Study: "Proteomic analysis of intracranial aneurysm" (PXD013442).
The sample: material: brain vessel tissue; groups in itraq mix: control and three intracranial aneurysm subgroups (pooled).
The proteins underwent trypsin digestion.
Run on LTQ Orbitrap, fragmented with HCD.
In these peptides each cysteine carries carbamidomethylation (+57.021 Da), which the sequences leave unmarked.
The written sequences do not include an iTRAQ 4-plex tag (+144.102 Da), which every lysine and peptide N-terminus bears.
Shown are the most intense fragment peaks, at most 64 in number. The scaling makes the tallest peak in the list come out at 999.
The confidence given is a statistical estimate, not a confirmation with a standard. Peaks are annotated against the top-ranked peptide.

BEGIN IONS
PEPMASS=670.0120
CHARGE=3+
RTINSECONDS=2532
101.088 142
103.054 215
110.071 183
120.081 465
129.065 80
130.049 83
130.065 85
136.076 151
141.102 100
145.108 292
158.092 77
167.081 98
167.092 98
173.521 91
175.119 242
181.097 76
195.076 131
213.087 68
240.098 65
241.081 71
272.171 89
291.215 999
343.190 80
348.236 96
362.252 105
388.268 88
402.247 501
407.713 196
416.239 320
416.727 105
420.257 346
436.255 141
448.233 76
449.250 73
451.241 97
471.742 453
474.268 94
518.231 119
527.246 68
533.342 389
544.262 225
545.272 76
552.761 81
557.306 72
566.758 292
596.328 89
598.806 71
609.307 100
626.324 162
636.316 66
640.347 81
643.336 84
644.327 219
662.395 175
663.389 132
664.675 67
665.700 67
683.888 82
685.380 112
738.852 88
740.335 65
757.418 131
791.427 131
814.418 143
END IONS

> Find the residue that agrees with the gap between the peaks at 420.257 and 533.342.
Difference 113.085, in line with leucine or isoleucine (L/I) (residue mass 113.084).

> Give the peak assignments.
291.215 y1+ +K; 420.257 y2+ +E; 533.342 y3+ +L; 791.427 y5+ +EE; 416.239 b2+ +RD; 685.380 b5+ +PTA; 343.190 b5++; 814.418 b6+ +E; 407.713 b6++; 471.742 b7++ +Q; 545.272 b8++ +F; 609.307 b9++ +Q; 402.247 y2-H2O+; 451.241 y6-H2O++; 596.328 b4-H2O+; 213.087 internal DP; 527.246 internal PTAEQ; 120.081 F immonium; 145.108 tag ion

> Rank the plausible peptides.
{"RDPTAEQFQEELEK": "confident, 99%"}

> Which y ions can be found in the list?
y1, y2, y3 and y5.